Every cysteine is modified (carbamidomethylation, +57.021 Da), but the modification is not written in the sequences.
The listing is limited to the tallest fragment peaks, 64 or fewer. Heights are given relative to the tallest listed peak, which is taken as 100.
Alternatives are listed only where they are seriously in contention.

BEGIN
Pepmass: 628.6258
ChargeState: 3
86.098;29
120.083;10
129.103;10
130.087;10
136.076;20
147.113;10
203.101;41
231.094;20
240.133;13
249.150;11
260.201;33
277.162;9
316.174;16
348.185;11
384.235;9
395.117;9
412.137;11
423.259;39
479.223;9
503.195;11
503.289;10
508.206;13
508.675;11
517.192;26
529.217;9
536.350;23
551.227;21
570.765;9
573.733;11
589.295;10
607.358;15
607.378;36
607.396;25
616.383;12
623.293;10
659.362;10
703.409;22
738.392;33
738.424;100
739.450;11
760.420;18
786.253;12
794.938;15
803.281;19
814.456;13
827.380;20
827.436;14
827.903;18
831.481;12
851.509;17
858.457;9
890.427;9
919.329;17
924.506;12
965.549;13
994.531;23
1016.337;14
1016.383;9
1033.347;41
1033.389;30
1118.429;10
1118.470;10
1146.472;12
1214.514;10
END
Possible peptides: {"TECNHYNNIMALYLK": "near certain"}
Modifications: only the fixed ones | Molecular formula: C82H126N22O25S2 | Monoisotopic mass: 1882.8706 Da | Mass error: -8.0 ppm | Cleavages seen: 9 of 14 | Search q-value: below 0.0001 | From protein: DNA damage-binding protein 1 (DDB1, Q16531) | Position in protein: 901-915 | Protein's organism: Homo sapiens | Precursor neutral mass: 1882.856 Da | Residues the ladder does not order: T1-E2, C3-N7
Peak assignments:
86.098  immonium L/I
129.103  y1-18
130.087  y1-17
136.076  immonium Y
147.113  y1
203.101  a2
231.094  b2
260.201  y2
412.137  internal CNH
423.259  y3
508.675  b8-17^2+
517.192  b8^2+
529.217  internal NHYN
536.350  y4
573.733  b9^2+
607.378  y5
738.424  y6
851.509  y7
919.329  b7
965.549  y8
1016.337  b8-17
1033.389  b8
1118.470  a9
1146.472  b9

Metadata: The specimen is from Homo sapiens. The sample: material: induced pluripotent stem cells; strain: 32R1-P32. Protease for the digest: trypsin. MS used: TripleTOF 5600.